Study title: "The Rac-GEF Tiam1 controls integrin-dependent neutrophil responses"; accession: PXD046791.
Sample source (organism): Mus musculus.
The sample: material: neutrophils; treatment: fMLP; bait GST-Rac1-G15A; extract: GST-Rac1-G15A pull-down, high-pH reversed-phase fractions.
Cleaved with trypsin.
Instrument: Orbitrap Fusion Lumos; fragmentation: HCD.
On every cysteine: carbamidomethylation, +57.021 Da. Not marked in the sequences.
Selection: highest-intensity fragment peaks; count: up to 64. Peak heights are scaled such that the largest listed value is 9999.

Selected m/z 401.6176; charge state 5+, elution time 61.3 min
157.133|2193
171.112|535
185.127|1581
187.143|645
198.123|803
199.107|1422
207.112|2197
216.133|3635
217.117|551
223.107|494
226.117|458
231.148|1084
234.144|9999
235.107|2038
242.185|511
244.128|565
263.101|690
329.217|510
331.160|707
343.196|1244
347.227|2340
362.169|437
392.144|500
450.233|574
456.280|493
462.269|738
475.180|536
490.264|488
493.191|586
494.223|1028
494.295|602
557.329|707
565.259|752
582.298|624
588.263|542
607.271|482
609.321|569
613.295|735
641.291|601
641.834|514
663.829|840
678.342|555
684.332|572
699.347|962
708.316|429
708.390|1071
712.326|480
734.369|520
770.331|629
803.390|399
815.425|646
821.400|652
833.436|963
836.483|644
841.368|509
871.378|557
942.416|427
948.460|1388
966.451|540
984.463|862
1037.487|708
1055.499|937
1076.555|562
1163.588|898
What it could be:
1. IAYSKDFETLKVDFLSK: high
PTMs: none | Molecular formula: C94H146N20O28 | Precursor error: -4.9 ppm | Share of listed intensity explained: 61% | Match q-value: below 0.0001 | Order not fixed by the main ion series: I1-A2, Y3-D6, F7-T9, S16-K17
Peak assignments:
| m/z | ion |
|---|---|
| 157.133 | a2 |
| 185.127 | b2 |
| 207.112 | internal AY-CO |
| 216.133 | y2-H2O |
| 217.117 | y2-NH3 |
| 234.144 | y2 |
| 235.107 | internal AY |
| 242.185 | internal LK |
| 244.128 | internal KD |
| 263.101 | internal DF |
| 329.217 | y3-H2O |
| 331.160 | b6-NH3^2 |
| 343.196 | internal KVD |
| 347.227 | y3 |
| 362.169 | internal VDF |
| 392.144 | internal DFE |
| 450.233 | internal AYSK |
| 456.280 | internal LKVD |
| 490.264 | internal KVDF |
| 493.191 | internal DFET |
| 494.223 | internal YSKD |
| 494.295 | y4 |
| 609.321 | y5 |
| 678.342 | b6 |
| 708.390 | y6 |
| 836.483 | y7 |
| 1037.487 | b9-H2O |
| 1055.499 | b9 |